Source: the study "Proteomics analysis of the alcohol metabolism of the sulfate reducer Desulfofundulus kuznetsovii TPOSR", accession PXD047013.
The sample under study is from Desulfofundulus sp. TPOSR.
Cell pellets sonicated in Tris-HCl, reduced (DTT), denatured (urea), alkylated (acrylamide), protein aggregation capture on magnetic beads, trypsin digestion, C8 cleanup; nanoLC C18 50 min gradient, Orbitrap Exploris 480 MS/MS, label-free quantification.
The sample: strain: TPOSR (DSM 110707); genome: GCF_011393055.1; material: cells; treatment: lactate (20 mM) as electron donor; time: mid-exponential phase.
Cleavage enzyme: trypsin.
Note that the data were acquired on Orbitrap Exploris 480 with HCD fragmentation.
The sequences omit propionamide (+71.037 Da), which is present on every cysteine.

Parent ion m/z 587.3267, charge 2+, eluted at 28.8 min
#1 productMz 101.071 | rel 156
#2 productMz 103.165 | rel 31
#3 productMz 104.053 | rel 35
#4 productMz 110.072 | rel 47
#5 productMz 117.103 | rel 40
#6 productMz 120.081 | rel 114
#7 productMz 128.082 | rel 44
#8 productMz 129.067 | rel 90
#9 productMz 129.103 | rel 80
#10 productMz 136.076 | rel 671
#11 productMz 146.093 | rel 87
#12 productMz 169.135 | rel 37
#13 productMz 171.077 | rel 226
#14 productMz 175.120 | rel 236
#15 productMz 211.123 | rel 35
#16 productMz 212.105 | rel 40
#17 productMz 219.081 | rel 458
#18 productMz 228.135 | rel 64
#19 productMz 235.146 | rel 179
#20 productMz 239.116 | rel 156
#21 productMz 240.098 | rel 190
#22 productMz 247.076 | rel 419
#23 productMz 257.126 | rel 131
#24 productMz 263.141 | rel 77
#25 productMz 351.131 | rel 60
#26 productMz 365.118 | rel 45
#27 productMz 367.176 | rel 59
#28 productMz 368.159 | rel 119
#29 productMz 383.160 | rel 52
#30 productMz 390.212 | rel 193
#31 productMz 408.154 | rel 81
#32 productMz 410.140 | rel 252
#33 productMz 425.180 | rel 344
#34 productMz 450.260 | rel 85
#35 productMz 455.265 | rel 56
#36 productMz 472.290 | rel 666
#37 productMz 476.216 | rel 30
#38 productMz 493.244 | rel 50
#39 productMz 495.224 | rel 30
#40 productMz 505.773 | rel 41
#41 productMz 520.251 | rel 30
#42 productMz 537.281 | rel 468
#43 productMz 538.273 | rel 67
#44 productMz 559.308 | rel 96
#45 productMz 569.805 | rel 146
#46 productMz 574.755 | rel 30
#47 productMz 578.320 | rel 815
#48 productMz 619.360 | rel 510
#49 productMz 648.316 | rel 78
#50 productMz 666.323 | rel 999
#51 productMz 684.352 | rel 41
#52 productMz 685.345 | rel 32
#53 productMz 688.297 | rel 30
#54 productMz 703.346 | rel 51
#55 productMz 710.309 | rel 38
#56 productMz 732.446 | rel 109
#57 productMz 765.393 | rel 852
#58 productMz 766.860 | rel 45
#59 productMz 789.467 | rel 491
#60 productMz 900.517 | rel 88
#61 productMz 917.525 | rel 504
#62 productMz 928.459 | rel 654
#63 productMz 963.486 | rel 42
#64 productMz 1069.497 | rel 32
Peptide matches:
* QQQGLFPSIR | 0.99
PTMs: none
Formula: C52H84N16O15
Monoisotopic mass: 1172.6302 Da
Error: +7.4 ppm
Bonds covered: 6 of 9
Protein match: Aspartate carbamoyltransferase (pyrB, A0A1M6BSZ0)
Identified fragments: 101.071 a1; 120.081 Imm-F; 175.120 y1; 239.116 b2-H2O; 240.098 b2-NH3; 257.126 b2; 367.176 b3-H2O; 368.159 b3-NH3; 425.180 b4-NH3; 450.260 y8-H2O^2+; 455.265 y4-NH3; 472.290 y4; 537.281 b5-H2O; 578.320 precursor-H2O^2+; 619.360 y5; 684.352 b6-H2O; 732.446 y6; 789.467 y7; 917.525 y8
Probably co-isolated: DMYVEFGGTR (2+), giving 247.076 b2; 390.212 y4; 410.140 b3; 666.323 y6; 765.393 y7; 928.459 y8